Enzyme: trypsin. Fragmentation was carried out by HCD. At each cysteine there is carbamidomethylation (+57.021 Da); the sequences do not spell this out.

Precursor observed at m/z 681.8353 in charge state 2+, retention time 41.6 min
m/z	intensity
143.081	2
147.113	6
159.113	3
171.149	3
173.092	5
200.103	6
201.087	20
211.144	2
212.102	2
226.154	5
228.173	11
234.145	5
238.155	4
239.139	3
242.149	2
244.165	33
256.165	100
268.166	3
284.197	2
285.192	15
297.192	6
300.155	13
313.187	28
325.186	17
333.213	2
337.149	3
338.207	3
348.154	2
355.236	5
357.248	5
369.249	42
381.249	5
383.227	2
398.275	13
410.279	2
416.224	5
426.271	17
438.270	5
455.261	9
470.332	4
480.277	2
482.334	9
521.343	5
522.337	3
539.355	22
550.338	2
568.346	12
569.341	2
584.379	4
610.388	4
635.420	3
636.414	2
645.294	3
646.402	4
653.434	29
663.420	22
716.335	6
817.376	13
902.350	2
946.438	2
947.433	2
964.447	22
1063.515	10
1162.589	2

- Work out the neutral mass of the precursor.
  1361.656 Da; that is (m/z − 1.00728) times 2.

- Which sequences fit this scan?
  - AEVVFTANDSGPR (confidence 0.99)

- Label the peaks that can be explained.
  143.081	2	unknown
147.113	6	unknown
159.113	3	unknown
171.149	3	unknown
173.092	5	a2
200.103	6	unknown
201.087	20	b2
211.144	2	unknown
212.102	2	unknown
226.154	5	unknown
228.173	11	unknown
234.145	5	unknown
238.155	4	unknown
239.139	3	unknown
242.149	2	unknown
244.165	33	unknown
256.165	100	unknown
268.166	3	unknown
284.197	2	unknown
285.192	15	unknown
297.192	6	unknown
300.155	13	b3
313.187	28	unknown
325.186	17	unknown
333.213	2	unknown
337.149	3	unknown
338.207	3	unknown
348.154	2	unknown
355.236	5	unknown
357.248	5	unknown
369.249	42	unknown
381.249	5	unknown
383.227	2	unknown
398.275	13	unknown
410.279	2	unknown
416.224	5	y4
426.271	17	unknown
438.270	5	unknown
455.261	9	unknown
470.332	4	unknown
480.277	2	unknown
482.334	9	unknown
521.343	5	unknown
522.337	3	unknown
539.355	22	unknown
550.338	2	unknown
568.346	12	unknown
569.341	2	unknown
584.379	4	unknown
610.388	4	unknown
635.420	3	unknown
636.414	2	unknown
645.294	3	y6
646.402	4	unknown
653.434	29	unknown
663.420	22	unknown
716.335	6	y7
817.376	13	y8
902.350	2	unknown
946.438	2	y9-H2O
947.433	2	y9-H2O 13C
964.447	22	y9
1063.515	10	y10
1162.589	2	y11